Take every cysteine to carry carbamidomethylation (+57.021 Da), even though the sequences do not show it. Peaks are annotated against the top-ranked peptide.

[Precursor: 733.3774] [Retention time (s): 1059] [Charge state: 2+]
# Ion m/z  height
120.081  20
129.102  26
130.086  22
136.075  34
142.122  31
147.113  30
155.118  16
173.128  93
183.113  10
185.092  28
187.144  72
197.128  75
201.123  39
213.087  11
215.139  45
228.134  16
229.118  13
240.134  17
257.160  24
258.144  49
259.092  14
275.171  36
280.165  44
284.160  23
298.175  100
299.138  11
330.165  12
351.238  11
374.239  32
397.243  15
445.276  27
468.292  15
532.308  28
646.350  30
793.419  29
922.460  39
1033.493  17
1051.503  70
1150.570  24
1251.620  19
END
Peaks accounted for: y1 +K at 147.11, y2 +Q at 275.17, y3 +V at 374.24, y4 +A at 445.28, y5 +S at 532.31, y6 +N at 646.35, y7 +F at 793.42, y8 +E at 922.46, y9 +E at 1051.50, y10 +V at 1150.57, y11 +T at 1251.62, b2 +IT at 215.14, y1-H2O at 129.10, y1-NH3 at 130.09, y2-H2O at 257.16, y2-NH3 at 258.14, y9-H2O at 1033.49, b2-H2O at 197.13, b3-H2O at 298.18, b4-H2O at 397.24, a2 at 187.14, internal TV-CO at 173.13, internal TV-H2O at 183.11, internal TV at 201.12, internal VQ at 228.13, internal VE at 229.12, internal EE at 259.09, internal TVE at 330.17, immonium F at 120.08
Rank 1: ITTVEEFNSAVQK (prob. 99%)
Chemical formula: C64H104N16O23 | Precursor mass error: -3.9 ppm | Intensity explained: 81% | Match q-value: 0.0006 | Organism: Kuenenia stuttgartiensis | Neutral mass: 1464.740 Da

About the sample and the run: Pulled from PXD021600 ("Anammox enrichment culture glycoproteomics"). Species in the dataset: Candidatus Kuenenia stuttgartensis and Candidatus Brocadia sapporoensis. Recorded for this sample: material: enrichment culture biomass. Protein cleavage by trypsin. The instrument was Q Exactive, and the fragmentation method was HCD.